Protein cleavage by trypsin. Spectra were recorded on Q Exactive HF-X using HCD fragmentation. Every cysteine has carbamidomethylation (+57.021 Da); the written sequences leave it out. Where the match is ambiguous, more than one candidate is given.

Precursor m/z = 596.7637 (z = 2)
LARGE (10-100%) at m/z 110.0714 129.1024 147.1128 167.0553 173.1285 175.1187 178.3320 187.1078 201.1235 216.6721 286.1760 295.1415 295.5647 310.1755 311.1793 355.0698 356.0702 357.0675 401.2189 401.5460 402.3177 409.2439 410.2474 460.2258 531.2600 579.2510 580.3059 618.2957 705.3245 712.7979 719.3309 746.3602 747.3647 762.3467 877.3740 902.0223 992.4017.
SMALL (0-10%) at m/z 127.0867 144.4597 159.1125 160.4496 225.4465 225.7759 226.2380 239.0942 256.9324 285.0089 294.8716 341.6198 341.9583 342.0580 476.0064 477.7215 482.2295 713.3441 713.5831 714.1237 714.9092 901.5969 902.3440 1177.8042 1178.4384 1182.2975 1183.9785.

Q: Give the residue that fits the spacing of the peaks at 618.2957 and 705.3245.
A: A difference of 87.0288 is observed; it matches serine (S), residue mass 87.0320.

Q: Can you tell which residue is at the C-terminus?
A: R (arginine).

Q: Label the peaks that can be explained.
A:
- a2, 173.13
- y1, 175.12
- b2, 201.12
- y5, 460.23
- y6, 531.26
- y7, 618.30
- y8, 705.32
- y9, 762.35
- y10, 877.37
- y11, 992.40

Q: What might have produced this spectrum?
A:
  SLDDGSSAGGGNR	near certain, 99%

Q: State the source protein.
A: Actin-related protein 2/3 complex subunit (A0A0F7SIZ5), residues 293 to 305.

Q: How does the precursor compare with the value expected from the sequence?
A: m/z (calc) = 596.7631; error = +1.0 ppm.

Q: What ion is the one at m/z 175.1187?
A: The m/z 175.1187 peak is y1, meaning the last residue (R), charge 1+.

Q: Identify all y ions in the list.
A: y1, y5, y6, y7, y8, y9, y10 and y11.